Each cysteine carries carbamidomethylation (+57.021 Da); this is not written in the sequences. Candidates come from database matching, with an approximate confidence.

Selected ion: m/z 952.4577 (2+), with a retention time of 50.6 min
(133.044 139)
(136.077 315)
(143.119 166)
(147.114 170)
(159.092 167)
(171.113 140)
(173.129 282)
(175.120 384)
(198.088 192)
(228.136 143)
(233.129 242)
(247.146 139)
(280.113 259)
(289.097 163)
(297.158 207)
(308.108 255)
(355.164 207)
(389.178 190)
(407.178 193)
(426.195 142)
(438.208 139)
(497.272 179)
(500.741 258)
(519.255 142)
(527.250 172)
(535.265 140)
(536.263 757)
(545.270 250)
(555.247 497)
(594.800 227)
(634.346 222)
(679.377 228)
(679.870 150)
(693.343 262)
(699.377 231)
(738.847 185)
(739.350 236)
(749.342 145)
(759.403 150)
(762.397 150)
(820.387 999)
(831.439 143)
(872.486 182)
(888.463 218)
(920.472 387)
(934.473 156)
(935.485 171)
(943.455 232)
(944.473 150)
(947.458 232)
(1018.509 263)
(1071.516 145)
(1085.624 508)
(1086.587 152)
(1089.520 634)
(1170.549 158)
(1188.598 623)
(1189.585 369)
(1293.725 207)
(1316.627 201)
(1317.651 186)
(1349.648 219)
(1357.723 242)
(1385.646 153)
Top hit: APGAEEPPAPTAVQCFVY (prob. 85%)
Modified residues: only the fixed ones; Elemental formula: C86H126N20O27S; Monoisotopic mass: 1902.8822 Da; Error: +9.8 ppm; Share of listed intensity explained: 30%; Organism: Homo sapiens
Fragment matches: 1349.65 y12, 297.16 b4, 426.20 b5, 555.25 b6, 749.34 b8, 820.39 b9, 1089.52 b12, 1188.60 b13, 1316.63 b14, 1071.52 b12-H2O, 943.46 precursor-H2O 2+, 497.27 internal PTAVQ, 133.04 immonium C(cam), 136.08 immonium Y

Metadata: Sample species: Homo sapiens. Pediatric focal segmental glomerulosclerosis patients were compared by steroid response to find proteins and pathways linked to steroid resistance. Formalin-fixed paraffin-embedded renal biopsies from steroid-sensitive and steroid-resistant patients were profiled by label-free LC-MS/MS proteomics. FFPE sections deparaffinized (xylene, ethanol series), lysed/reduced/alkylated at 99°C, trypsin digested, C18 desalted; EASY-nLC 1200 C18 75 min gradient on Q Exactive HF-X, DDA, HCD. Sample details: material: kidney biopsy, formalin-fixed paraffin-embedded; clinical group: focal segmental glomerulosclerosis (children). The digesting enzyme was trypsin. Fragmentation: HCD.